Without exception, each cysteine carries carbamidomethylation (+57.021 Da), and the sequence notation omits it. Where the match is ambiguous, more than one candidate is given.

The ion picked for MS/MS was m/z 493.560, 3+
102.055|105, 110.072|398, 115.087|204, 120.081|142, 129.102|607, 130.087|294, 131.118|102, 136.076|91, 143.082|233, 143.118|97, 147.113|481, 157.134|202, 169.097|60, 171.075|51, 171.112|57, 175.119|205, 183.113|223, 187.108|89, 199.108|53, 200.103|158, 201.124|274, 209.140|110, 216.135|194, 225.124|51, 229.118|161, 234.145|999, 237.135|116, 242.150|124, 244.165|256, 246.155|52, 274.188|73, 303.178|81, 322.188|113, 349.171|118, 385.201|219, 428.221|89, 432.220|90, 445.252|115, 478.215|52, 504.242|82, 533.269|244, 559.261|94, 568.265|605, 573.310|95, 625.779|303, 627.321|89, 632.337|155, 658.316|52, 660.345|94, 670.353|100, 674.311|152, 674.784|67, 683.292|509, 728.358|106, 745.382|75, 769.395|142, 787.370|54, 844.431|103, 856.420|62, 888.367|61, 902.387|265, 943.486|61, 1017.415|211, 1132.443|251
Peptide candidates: {"LDDVREGSEEDSK": "99%"}
Cleavages seen: 8 of 12 | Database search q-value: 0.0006 | Protein: Major facilitator superfamily (MFS) profile domain-containing protein (mct-6, O17328) | Measured neutral mass: 1477.658 Da | Order not fixed by the main ion series: V4-E6, G7-E9
Interpreted peaks:
immonium E: 102.055
y1-18: 129.102
y1-17: 130.087
y1: 147.113
a2: 201.124
y2-18: 216.135
b2: 229.118
y2: 234.145
y3: 349.171
y4: 478.215
y10-18^2: 559.261
y10^2: 568.265
y11^2: 625.779
y12-17^2: 674.784
y12^2: 683.292
b6: 728.358

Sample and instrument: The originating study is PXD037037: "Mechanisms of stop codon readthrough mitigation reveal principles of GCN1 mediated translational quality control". The study's record names Caenorhabditis elegans and Homo sapiens. enzyme=trypsin. The fragmentation method was HCD, and the measurements were made on Q Exactive HF.